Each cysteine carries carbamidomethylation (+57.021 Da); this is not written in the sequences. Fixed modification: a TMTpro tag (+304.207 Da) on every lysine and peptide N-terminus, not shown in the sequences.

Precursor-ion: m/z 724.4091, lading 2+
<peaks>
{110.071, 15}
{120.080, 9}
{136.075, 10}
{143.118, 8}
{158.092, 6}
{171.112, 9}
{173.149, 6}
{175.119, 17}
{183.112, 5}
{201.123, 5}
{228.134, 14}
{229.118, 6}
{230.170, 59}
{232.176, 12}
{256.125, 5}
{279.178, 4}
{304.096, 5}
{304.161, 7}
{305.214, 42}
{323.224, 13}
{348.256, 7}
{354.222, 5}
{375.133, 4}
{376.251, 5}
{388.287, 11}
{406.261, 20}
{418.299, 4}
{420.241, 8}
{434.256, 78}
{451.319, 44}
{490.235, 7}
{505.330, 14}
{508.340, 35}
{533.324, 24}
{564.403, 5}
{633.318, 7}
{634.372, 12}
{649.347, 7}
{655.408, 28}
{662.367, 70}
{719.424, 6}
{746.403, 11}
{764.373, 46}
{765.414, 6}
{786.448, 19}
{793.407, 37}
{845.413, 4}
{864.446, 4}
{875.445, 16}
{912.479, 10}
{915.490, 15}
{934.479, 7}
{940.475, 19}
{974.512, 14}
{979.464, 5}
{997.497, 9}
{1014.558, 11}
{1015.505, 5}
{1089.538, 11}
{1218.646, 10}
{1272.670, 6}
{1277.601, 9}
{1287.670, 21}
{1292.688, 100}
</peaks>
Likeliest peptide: EVEMFGK (prob. 0.99)
PTMs: only the fixed ones; Theoretical neutral mass: 1446.8038 Da; Share of listed intensity explained: 49%; Protein: Inactive tyrosine-protein kinase 7 (Ptk7, Q8BKG3); Residues: 838-844; Neutral mass: 1446.804 Da; Order not fixed by the main ion series: none
Peak identities:
y1 451.319
y2 508.340
y3 655.408
y4 786.448
y5 915.490
y6 1014.558
b1 434.256
b2 533.324
b3 662.367
b4 793.407
b5 940.475
b6 997.497
a1 406.261
a2 505.330
a3 634.372
a4 765.414
a5 912.479
internal-VE-CO 201.123
internal-VE 229.118
imm(F) 120.080
tag ion 305.214

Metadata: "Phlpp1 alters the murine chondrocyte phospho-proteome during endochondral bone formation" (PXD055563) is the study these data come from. Sample source (organism): Mus musculus. Sample details: material: chondrocytes; extract: total protein (unenriched); fraction: 04. The enzyme used for digestion was trypsin. Data were collected on Orbitrap Fusion Lumos.